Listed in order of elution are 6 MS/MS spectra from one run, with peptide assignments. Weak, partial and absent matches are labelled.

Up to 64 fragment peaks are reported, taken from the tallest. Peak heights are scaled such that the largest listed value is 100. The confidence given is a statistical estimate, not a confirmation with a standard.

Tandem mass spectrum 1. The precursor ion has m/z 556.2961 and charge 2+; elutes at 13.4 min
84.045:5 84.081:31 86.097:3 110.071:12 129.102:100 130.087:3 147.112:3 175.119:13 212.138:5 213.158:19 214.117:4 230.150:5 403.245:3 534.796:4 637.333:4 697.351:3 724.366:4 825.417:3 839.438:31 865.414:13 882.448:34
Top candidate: TKGTSSFGK(carb)R
Conf.: good, 85%
Other possibilities: anything else [speculative, 15%]
Molecular formula: C46H78N16O16; Protein match: Ribosomal protein L37 (DPMN_084408, A0A9D3YDS1); Protein positions: 2-11
Explained peaks: 175.119 [y1]; 403.245 [y3]; 637.333 [y5]; 724.366 [y6]; 825.417 [y7]; 882.448 [y8]; 230.150 [b2]; 865.414 [y8-NH3]; 212.138 [b2-H2O]; 84.081 [imm K-NH3]

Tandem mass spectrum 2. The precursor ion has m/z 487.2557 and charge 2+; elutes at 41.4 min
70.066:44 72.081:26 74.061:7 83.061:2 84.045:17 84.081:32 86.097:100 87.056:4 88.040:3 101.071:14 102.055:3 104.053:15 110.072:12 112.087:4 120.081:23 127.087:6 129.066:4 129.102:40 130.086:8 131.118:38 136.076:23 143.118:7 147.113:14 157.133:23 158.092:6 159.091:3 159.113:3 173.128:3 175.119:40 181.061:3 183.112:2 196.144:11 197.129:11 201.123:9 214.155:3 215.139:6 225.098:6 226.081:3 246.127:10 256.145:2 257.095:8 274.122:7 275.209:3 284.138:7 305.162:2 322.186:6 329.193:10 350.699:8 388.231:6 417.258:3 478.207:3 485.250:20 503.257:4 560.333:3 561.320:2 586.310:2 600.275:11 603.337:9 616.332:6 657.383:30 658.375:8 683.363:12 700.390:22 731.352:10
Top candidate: LC(cam)PWAK(carb)R
Conf.: good, 90%
Other possibilities: none close
Molecular formula: C43H68N14O10S
Explained peaks: 175.119 [y1]; 417.258 [y3]; 603.337 [y4]; 700.390 [y5]; 350.699 [y5 2+]; 274.122 [b2]; 158.092 [y1-NH3]; 329.193 [y2-NH3]; 586.310 [y4-NH3]; 683.363 [y5-NH3]; 246.127 [a2]; 70.066 [imm P]; 86.097 [imm L/I]; 112.087 [imm R-NH3]; 159.091 [imm W]

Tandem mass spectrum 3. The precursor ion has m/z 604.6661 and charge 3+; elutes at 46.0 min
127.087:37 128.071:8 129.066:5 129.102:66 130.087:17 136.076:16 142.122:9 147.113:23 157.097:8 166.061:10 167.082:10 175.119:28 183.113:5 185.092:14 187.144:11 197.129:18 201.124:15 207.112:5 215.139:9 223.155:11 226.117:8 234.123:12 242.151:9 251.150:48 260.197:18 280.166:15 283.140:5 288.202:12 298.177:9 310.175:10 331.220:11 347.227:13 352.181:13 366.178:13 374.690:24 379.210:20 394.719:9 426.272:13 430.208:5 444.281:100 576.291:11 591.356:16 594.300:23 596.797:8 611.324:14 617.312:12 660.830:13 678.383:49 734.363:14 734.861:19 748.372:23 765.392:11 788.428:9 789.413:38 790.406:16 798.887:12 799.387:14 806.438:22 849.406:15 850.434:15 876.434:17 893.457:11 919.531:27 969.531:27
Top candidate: LHQTNK(carb)QLQSFPSLK
Conf.: good, 90%
Other possibilities: none close
Molecular formula: C80H130N24O24; Protein match: Uncharacterized protein (DPMN_001921, A0A9D4RQR9); Protein positions: 45-59
Explained peaks: 147.113 [y1]; 260.197 [y2]; 347.227 [y3]; 444.281 [y4]; 591.356 [y5]; 678.383 [y6]; 806.438 [y7]; 919.531 [y8]; 251.150 [b2]; 379.210 [b3]; 594.300 [b5]; 765.392 [b6]; 893.457 [b7]; 611.324 [b10 2+]; 129.102 [y1-H2O]; 130.087 [y1-NH3]; 426.272 [y4-H2O]; 788.428 [y7-H2O]; 789.413 [y7-NH3]; 394.719 [y7-H2O 2+]; 576.291 [b5-H2O]; 748.372 [b6-NH3]; 374.690 [b6-NH3 2+]; 876.434 [b7-NH3]; 223.155 [a2]; 157.097 [internal PS-CO]; 167.082 [internal PS-H2O]; 183.113 [internal SL-H2O]; 185.092 [internal PS]; 201.124 [internal SL]; 242.151 [internal QL]; 280.166 [internal PSL-H2O]; 298.177 [internal PSL]

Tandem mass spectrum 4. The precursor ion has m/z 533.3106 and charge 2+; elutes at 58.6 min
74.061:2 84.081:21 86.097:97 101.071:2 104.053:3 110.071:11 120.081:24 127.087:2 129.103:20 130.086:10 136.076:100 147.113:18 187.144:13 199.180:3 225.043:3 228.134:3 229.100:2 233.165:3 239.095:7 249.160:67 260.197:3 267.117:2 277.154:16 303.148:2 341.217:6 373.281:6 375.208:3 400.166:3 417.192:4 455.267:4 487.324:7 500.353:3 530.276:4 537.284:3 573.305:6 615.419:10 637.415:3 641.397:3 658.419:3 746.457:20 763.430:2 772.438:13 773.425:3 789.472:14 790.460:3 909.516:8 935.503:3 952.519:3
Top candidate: LYMK(carb)NLIK
Conf.: good, 90%
Other possibilities: none close
Molecular formula: C49H84N12O12S; Protein match: TCTP domain-containing protein (DPMN_139283, A0A9D4G983); Protein positions: 97-104
Explained peaks: 147.113 [y1]; 260.197 [y2]; 373.281 [y3]; 487.324 [y4]; 658.419 [y5]; 789.472 [y6]; 277.154 [b2]; 129.103 [y1-H2O]; 130.086 [y1-NH3]; 641.397 [y5-NH3]; 772.438 [y6-NH3]; 935.503 [y7-NH3]; 249.160 [a2]; 228.134 [internal NL]; 303.148 [internal MK(carb)]; 341.217 [internal NLI]; 417.192 [internal MK(carb)N]; 530.276 [internal MK(carb)NL]; 84.081 [imm K-NH3]; 86.097 [imm L/I]; 104.053 [imm M]; 136.076 [imm Y]

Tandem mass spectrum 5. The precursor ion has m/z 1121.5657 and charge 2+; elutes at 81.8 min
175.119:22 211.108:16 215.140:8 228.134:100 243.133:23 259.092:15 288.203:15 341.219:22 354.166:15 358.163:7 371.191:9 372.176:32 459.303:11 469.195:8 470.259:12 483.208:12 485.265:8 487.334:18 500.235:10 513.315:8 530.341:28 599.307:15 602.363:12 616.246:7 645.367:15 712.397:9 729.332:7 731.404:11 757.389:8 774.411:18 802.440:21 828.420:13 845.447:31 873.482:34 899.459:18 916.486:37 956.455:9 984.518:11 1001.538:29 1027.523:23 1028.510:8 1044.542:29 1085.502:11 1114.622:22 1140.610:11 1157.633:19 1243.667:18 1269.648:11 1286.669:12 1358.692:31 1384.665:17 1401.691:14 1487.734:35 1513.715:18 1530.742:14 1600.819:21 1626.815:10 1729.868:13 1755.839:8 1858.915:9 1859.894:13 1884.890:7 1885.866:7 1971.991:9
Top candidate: VQIEELEDELQAAEDAK(carb)LR
Conf.: good, 90%
Other possibilities: none close
Molecular formula: C94H156N26O37; Protein match: Myosin motor domain-containing protein (DPMN_026642, A0A9D4RDQ0); Protein positions: 1439-1457
Explained peaks: 175.119 [y1]; 288.203 [y2]; 459.303 [y3]; 530.341 [y4]; 645.367 [y5]; 774.411 [y6]; 845.447 [y7]; 916.486 [y8]; 1044.542 [y9]; 1157.633 [y10]; 1286.669 [y11]; 1401.691 [y12]; 1530.742 [y13]; 228.134 [b2]; 341.219 [b3]; 470.259 [b4]; 599.307 [b5]; 956.455 [b8]; 1085.502 [b9]; 513.315 [y4-NH3]; 757.389 [y6-NH3]; 828.420 [y7-NH3]; 899.459 [y8-NH3]; 1027.523 [y9-NH3]; 1140.610 [y10-NH3]; 1269.648 [y11-NH3]; 1384.665 [y12-NH3]; 1513.715 [y13-NH3]; 1755.839 [y15-NH3]; 1884.890 [y16-NH3]; 211.108 [b2-NH3]; 215.140 [internal IE-CO]; 243.133 [internal IE]; 259.092 [internal EE]; 354.166 [internal IEE-H2O]; 358.163 [internal LED]; 371.191 [internal QIE]; 372.176 [internal IEE]; 500.235 [internal QIEE]

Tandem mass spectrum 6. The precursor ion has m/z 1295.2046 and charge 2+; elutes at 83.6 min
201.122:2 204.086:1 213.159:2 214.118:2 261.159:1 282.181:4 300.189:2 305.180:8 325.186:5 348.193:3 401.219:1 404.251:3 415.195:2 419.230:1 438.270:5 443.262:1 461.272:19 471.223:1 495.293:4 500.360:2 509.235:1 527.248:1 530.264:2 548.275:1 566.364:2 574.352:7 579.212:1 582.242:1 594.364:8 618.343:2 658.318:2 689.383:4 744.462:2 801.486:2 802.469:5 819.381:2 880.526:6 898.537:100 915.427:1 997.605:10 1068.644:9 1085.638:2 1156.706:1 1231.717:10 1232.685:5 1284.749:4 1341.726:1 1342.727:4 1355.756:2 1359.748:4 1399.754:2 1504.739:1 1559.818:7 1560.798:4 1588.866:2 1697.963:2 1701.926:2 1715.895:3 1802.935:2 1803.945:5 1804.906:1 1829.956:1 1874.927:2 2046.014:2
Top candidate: LFSINISHQFDHRVVNFTVKGK selected as M+3
Conf.: tentative, 50%
Other possibilities: LFSIN(deam)ISHQFDHRVVNFTVKGK selected as M+2 [speculative, 10%]; anything else [tentative, 40%]
The extra dalton could be deamidation or an isotope peak.
Explained peaks for the first candidate: 1284.749 [y11]; 1399.754 [y12]; 261.159 [b2]; 348.193 [b3]; 461.272 [b4]; 443.262 [b4-H2O]

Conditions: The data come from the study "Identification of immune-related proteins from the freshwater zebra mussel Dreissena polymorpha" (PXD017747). The sample is from Dreissena polymorpha. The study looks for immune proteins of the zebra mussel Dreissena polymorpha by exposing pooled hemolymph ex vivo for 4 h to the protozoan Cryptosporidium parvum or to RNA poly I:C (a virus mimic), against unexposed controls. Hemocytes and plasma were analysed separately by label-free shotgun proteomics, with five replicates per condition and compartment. Peptides were generated by digestion with trypsin. MS used: Q Exactive HF.